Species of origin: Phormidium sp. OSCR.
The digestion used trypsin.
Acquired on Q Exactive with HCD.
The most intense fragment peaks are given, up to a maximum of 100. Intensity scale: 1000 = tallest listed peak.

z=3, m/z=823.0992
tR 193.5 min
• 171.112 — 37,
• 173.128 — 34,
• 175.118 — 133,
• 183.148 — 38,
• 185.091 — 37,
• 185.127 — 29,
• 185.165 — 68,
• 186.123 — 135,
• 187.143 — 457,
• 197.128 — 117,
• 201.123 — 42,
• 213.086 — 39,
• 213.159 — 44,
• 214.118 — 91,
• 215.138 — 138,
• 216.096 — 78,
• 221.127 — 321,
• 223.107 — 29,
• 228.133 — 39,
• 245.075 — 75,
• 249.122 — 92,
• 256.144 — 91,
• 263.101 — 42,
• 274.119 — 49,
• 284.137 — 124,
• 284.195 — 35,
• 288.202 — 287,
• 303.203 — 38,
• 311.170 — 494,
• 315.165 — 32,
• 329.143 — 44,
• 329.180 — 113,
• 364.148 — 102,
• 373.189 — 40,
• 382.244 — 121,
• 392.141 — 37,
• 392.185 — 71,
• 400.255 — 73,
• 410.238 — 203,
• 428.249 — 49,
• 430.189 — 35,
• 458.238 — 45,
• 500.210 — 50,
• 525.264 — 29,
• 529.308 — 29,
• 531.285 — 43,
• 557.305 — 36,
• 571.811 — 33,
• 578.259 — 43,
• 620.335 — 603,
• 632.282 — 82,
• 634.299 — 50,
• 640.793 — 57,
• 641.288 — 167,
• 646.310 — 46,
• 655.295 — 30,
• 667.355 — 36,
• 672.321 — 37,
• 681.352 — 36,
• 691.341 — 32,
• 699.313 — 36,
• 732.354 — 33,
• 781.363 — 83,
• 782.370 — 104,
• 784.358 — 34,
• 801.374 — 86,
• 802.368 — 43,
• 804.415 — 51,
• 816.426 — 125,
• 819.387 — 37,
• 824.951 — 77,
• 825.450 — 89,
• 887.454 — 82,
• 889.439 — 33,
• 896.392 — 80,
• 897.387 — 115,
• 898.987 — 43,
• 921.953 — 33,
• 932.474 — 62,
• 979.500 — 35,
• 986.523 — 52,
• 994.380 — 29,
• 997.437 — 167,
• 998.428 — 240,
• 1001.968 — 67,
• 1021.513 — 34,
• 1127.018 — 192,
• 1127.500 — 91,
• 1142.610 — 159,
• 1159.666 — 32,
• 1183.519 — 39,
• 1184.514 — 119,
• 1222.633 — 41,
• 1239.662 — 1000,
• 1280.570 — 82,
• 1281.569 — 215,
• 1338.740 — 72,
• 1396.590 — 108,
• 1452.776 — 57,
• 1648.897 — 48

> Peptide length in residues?
Peptide length = 21 residues.

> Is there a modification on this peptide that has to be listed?
The answer is no.

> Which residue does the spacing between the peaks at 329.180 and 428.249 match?
For a gap of 99.069, the match is valine (V), with residue mass 99.068.

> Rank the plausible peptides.
ITNVDEFPVNVPPIQHMLFTR
Certainty: 99%

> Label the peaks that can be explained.
1239.662 [y10]; 620.335 [y10(2+)]; 311.170 [b3-H2O]; 187.143 [a2]; 221.127 [int(FT-CO)]; 410.238 [b4-H2O]; 1142.610 [y9]; 215.138 [b2]; 186.123 [int(NV-CO)]; 175.118 [y1]; 197.128 [b2-H2O]; 329.180 [b3]; 249.122 [int(FT)]; 214.118 [int(NV)]; 825.450 [y14(2+) isotope]; 801.374 [b7-H2O]; 216.096 [int(TN)]; 824.951 [y14(2+)]; 245.075 [int(DE)]; 400.255 [a4]; 1338.740 [y11]; 932.474 [y7]; 1452.776 [y12]; 804.415 [y6]; 428.249 [b4]; 1648.897 [y14]; 458.238 [int(FPVN)]; 329.143 [int(NVD)]; 802.368 [b7-NH3]; 1222.633 [y10-NH3]; 819.387 [b7]; 672.321 [b6]; 667.355 [y5]; 430.189 [int(TNVD)]; 571.811 [y9(2+)]; 315.165 [int(TNV)]; 655.295 [b6-NH3]; 525.264 [b5-H2O]

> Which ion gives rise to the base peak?
m/z 1239.662, ion y10, the last 10 residues (PPIQHMLFTR), charge 1+.

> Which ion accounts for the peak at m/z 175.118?
You are looking at y1 at m/z 175.118, which corresponds to the last residue (R), charge 1+.

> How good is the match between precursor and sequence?
theoretical_mz=823.0983; error=+1.1 ppm.

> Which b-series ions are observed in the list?
b2, b3, b4, b6 and b7.